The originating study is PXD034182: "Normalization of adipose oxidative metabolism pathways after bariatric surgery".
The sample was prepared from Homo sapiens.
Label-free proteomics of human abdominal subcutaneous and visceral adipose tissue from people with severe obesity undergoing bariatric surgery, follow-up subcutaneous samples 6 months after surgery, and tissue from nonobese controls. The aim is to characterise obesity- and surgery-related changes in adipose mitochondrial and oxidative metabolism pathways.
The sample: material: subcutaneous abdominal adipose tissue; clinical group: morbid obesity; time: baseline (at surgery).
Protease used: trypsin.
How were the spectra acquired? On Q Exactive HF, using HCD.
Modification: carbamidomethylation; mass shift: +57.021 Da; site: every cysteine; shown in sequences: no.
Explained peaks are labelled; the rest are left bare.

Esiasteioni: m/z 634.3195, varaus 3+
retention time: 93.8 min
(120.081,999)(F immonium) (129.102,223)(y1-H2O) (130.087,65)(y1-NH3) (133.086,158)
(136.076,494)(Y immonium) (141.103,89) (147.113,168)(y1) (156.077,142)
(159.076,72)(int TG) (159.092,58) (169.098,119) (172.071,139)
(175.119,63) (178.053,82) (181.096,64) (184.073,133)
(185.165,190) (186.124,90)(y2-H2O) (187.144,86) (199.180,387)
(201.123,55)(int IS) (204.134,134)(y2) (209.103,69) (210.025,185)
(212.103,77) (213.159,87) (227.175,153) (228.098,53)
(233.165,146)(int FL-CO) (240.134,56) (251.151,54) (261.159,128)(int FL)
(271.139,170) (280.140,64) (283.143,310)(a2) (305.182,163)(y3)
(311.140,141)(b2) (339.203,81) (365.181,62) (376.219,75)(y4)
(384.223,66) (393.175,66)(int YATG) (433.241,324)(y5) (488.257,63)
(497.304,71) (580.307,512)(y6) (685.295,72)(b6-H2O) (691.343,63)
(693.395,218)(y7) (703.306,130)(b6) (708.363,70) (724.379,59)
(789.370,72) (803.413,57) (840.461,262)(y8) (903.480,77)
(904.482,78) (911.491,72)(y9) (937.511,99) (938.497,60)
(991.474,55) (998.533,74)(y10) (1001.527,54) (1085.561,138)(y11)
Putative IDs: {"FYATGYISSAFLFGATGK": 0.99}
Modified residues: none | Formula: C92H129N19O25 | Precursor mass error: -2.1 ppm | Backbone bonds with an ion: 13 of 17 | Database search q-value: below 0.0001 | Protein match: Amine oxidase [copper-containing] 3 (AOC3, Q16853) | Protein positions: 489-506 | Taxon: Homo sapiens